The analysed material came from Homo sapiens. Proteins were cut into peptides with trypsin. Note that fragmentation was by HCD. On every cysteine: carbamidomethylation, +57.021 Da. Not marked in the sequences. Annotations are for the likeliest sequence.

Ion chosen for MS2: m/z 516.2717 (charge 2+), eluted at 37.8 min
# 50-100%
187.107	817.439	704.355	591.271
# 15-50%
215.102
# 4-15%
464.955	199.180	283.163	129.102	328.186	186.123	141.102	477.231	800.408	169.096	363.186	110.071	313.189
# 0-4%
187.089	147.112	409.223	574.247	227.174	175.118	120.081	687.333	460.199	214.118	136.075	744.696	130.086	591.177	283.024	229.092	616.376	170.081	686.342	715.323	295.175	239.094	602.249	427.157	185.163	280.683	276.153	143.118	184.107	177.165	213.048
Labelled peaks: y1-H2O+ 129.102, y1-NH3+ 130.086, y1+ 147.112, a2+ 187.107, int LL-CO 199.180, b2+ 215.102, int LL 227.174, int NN 229.092, y2+ 276.153, b3+ 328.186, y3+ 363.186, y7++ 409.223, y4-NH3+ 460.199, y4+ 477.231, y5-NH3+ 574.247, y5+ 591.271, y6-H2O+ 686.342, y6-NH3+ 687.333, y6+ 704.355, y7-NH3+ 800.408, y7+ 817.439
Likeliest peptide: N[Deamidated]VLLNNSEK
Probability: 0.99
Competing matches: none found
Theoretical neutral mass: 1030.5295 Da
Share of listed intensity explained: 81%
Bond coverage: 7 of 8
Taxon: Homo sapiens
Stretches of unproven order: N1-V2